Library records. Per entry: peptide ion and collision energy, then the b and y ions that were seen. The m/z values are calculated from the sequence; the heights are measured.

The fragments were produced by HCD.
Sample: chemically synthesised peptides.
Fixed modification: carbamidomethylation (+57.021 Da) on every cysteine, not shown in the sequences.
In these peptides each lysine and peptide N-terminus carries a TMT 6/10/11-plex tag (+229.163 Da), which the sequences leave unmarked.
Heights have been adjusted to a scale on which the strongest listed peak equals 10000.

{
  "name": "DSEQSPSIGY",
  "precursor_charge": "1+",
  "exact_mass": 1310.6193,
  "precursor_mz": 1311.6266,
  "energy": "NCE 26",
  "mz": [345.197,432.229,536.271,561.272,623.304,689.330,751.362,776.362,873.415,960.447,967.437,1073.531,1130.553],
  "i": [800,300,900,1801,300,4099,200,10000,400,3101,200,7202,2500],
  "ann": ["b1","b2","y5","b3","y6","b4","y7","b5","b6","b7","y9","b8","b9"]
}

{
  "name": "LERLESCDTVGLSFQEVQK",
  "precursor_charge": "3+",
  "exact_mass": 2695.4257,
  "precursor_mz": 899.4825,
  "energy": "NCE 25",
  "mz": [376.276,435.766,504.334,547.806,603.403,616.811,632.859,667.335,682.393,716.869,732.445,745.380,801.922,845.438,860.504,870.445,918.972,983.001,1007.572,1047.522,1094.604,1097.057,1161.086,1207.688,1264.710,1432.730,1464.826],
  "i": [5098,1100,8101,800,5601,10000,1100,2400,1000,5200,6602,3101,8101,7798,4800,1300,4099,6802,3701,8901,6201,7100,3101,800,3401,1400,2800],
  "ann": ["y1","b5^2+","y2","y7^2+","y3","b8^2+","y9^2+","b9^2+","y10^2+","b10^2+","y4","b11^2+","b12^2+","b13^2+","y5","y13^2+","b14^2+","b15^2+","y6","b16^2+","y7","b17^2+","b18^2+","y8","y9","b10","y11"]
}

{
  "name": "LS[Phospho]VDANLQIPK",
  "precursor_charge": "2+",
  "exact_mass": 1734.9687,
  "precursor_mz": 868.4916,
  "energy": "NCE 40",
  "mz": [343.254,376.276,473.328,510.253,586.413,714.471,724.348,795.385,827.555,909.428,941.598,1012.635,1022.512,1127.662,1150.571],
  "i": [1600,1801,10000,200,800,300,300,100,300,400,400,200,200,100,100],
  "ann": ["b1","y1","y2","b2","y3","y4","b4","b5","y5","b6","y6","y7","b7","y8","b8"]
}